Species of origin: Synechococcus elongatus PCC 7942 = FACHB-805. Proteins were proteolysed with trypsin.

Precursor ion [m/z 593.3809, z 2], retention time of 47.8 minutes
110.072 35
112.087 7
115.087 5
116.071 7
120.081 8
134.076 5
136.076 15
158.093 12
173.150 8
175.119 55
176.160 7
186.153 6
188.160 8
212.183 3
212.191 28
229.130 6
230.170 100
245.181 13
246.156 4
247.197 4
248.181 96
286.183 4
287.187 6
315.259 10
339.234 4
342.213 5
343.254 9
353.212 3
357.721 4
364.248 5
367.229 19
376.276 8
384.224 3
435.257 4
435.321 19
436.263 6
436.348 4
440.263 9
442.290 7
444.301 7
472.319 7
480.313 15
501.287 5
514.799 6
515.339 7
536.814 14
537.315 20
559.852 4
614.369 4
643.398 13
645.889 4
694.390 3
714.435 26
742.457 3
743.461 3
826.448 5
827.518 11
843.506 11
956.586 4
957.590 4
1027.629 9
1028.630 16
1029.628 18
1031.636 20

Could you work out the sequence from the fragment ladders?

From precursor m/z 593.3809 and charge 2+, the neutral mass comes to 1184.747 Da.

Stepping through the y ions from the C-terminus, beginning from water plus a proton (19.018):
y1 175.119: +156.101 = R
y2 246.156: +71.037 = A
y? 742.457: +496.301 = unidentified residues
y? 843.506: +101.049 = T
The last y ion falls 342.25 short of MH+, which corresponds to L/I with the terminal +229.16

Take a proton (1.007) as the start and read the b series from the N-terminus:
b1 343.254: +342.247 = L/I with the terminal +229.16
b2 444.301: +101.047 = T
b3 515.339: +71.038 = A
b4 643.398: +128.059 = Q
b5 714.435: +71.037 = A
b6 827.518: +113.083 = L/I
Subtract the last b ion from the whole peptide (MH+, less water): 340.23 = unidentified residues

From b 827.518, y 246.156 and the neutral mass: 113.09 = L/I

Assigned peptide (tmt)-LTAQAIIAR, theoretical mass 1184.744 Da. The ladders do not distinguish L from I.

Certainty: 99%
Assigned peaks: {"175.119": "y1", "246.156": "y2", "742.457": "y7", "843.506": "y8", "343.254": "b1", "444.301": "b2", "515.339": "b3", "643.398": "b4", "714.435": "b5", "827.518": "b6", "158.093": "y1-17", "229.130": "y2-17", "342.213": "y3-17", "315.259": "a1", "384.224": "internal AQAI", "112.087": "imm(R-17)", "230.170": "tag ion"}